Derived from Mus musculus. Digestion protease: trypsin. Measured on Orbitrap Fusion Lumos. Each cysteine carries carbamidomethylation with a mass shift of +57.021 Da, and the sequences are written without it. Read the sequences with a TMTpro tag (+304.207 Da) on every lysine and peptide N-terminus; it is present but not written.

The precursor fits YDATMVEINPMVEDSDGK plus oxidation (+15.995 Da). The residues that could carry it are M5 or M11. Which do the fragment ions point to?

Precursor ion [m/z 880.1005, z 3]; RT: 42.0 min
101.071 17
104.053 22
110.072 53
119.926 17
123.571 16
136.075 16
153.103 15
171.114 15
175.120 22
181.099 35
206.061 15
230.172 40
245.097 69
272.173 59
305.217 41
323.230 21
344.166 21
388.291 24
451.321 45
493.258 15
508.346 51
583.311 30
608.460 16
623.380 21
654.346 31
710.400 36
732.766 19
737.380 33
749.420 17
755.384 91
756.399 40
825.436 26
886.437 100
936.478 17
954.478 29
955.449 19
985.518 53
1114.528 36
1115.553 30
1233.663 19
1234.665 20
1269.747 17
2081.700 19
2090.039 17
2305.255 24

Site = M11; peptide = YDATMVEINPM[Oxidation]VEDSDGK. Putting the modification on M11 matches b5 at 886.437, b6 at 985.518 and b7 at 1114.528; putting it on M5 does not.

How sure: 99%
Fragment ions: immonium M at 104.053 | immonium Y at 136.075 | int. PM[Oxidation] at 245.097 | intact tag at 305.217 | int. PM[Oxidation]V at 344.166 | y1 at 451.321 | y2 at 508.346 | b2 at 583.311 | y3 at 623.380 | b3 at 654.346 | y4 at 710.400 | b4-H2O at 737.380 | b4 at 755.384 | y5 at 825.436 | b5 at 886.437 | y6-H2O at 936.478 | y6 at 954.478 | b6 at 985.518 | b7 at 1114.528